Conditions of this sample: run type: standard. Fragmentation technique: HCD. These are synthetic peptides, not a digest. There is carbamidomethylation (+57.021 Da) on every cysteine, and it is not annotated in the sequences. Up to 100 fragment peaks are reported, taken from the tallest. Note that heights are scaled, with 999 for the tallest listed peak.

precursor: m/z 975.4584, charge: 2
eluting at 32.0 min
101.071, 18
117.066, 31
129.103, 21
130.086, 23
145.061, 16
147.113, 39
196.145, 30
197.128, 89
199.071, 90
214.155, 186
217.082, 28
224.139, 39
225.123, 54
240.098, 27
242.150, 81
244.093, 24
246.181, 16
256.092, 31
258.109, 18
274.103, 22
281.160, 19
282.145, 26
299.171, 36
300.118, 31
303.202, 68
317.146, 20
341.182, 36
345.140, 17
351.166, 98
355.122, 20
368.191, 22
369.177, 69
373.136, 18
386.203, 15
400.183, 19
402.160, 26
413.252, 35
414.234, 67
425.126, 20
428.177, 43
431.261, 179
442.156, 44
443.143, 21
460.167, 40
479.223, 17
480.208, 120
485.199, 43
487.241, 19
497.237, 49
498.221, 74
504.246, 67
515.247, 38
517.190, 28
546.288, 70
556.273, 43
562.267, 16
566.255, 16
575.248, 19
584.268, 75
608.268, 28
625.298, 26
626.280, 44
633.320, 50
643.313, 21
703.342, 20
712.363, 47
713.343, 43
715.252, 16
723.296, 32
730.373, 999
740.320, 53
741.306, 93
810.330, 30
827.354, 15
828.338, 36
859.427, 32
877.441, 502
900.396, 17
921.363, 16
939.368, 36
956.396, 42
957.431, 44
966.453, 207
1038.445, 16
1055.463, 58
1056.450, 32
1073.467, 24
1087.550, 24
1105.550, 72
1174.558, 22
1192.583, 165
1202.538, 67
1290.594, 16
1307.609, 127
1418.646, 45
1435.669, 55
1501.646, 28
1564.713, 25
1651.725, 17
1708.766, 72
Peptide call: QLGSEQDSEVFPSDQGVK (almost certain, 99%)
Modified residues: none
Precursor mass error: +0.4 ppm
Matched intensity: 83%
Neutral mass: 1948.902 Da
Residues the ladder does not order: Q1-L2, E9-V10
Peak assignments: {"147.113": "y1", "246.181": "y2", "303.202": "y3", "431.261": "y4", "546.288": "y5", "633.320": "y6", "730.373": "y7", "877.441": "y8", "1105.550": "y10", "1192.583": "y11", "1307.609": "y12", "1435.669": "y13", "1564.713": "y14", "1708.766": "y16", "242.150": "b2", "299.171": "b3", "386.203": "b4", "515.247": "b5", "1073.467": "b10", "129.103": "y1-H2O", "130.086": "y1-NH3", "413.252": "y4-H2O", "414.234": "y4-NH3", "712.363": "y7-H2O", "713.343": "y7-NH3", "859.427": "y8-H2O", "1087.550": "y10-H2O", "1290.594": "y12-NH3", "1418.646": "y13-NH3", "224.139": "b2-H2O", "225.123": "b2-NH3", "281.160": "b3-H2O", "282.145": "b3-NH3", "368.191": "b4-H2O", "369.177": "b4-NH3", "497.237": "b5-H2O", "498.221": "b5-NH3", "625.298": "b6-H2O", "626.280": "b6-NH3", "740.320": "b7-H2O", "741.306": "b7-NH3", "827.354": "b8-H2O", "828.338": "b8-NH3", "956.396": "b9-H2O", "1055.463": "b10-H2O", "1056.450": "b10-NH3", "1202.538": "b11-H2O", "1501.646": "b14-H2O", "101.071": "a1", "214.155": "a2", "966.453": "prec-H2O²⁺", "117.066": "int(GS-CO)", "145.061": "int(GS)", "199.071": "int(SE-H2O)", "217.082": "int(SE)", "240.098": "int(EQ-H2O)", "244.093": "int(QD)", "256.092": "int(GSE-H2O)", "258.109": "int(EQ)", "274.103": "int(GSE)", "300.118": "int(PSD)", "345.140": "int(SEQ)", "355.122": "int(EQD-H2O)", "373.136": "int(EQD)", "400.183": "int(DQGV)", "402.160": "int(GSEQ)", "428.177": "int(PSDQ)", "460.167": "int(SEQD)", "485.199": "int(PSDQG)", "584.268": "int(PSDQGV)"}